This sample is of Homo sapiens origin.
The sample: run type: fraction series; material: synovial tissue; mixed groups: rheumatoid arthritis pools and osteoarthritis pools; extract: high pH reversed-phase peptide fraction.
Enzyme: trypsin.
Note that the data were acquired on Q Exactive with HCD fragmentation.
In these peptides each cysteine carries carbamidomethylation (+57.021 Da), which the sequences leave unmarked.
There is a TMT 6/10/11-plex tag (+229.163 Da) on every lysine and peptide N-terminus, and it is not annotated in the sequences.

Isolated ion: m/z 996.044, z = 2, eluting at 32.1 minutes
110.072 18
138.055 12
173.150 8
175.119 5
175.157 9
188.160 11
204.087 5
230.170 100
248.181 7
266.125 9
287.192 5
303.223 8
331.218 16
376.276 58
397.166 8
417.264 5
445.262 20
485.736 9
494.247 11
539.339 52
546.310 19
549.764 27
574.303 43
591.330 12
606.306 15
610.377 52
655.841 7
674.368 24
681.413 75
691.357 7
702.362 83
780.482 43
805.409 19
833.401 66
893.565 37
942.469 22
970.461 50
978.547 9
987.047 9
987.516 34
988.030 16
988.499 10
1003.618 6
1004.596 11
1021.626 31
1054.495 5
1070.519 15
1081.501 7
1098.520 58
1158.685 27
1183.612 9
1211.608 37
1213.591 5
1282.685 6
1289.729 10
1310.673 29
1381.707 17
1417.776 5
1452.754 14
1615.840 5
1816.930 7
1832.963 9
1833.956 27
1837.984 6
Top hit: TNEQMHQLVAAYK
Match confidence: 0.99
Monoisotopic mass: 1990.0712 Da; Matched intensity: 84%; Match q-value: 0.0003; Taxon: Homo sapiens; Neutral mass: 1990.073 Da
Ions assigned: 110.072: immonium H, 230.170: tag ion, 266.125: internal-HQ, 303.223: a1, 331.218: b1, 376.276: y1, 397.166: internal-QMH, 417.264: a2, 445.262: b2, 485.736: b6^2, 539.339: y2, 546.310: a3, 549.764: b7^2, 574.303: b3, 606.306: b8^2, 610.377: y3, 655.841: b9^2, 674.368: a4, 681.413: y4, 691.357: b10^2, 702.362: b4, 780.482: y5, 805.409: a5, 833.401: b5, 893.565: y6, 942.469: a6, 970.461: b6, 987.047: p-H2O^2, 1004.596: y7-NH3, 1021.626: y7, 1070.519: a7, 1081.501: b7-NH3, 1098.520: b7, 1158.685: y8, 1183.612: a8, 1211.608: b8, 1282.685: a9, 1289.729: y9, 1310.673: b9, 1381.707: b10, 1417.776: y10, 1452.754: b11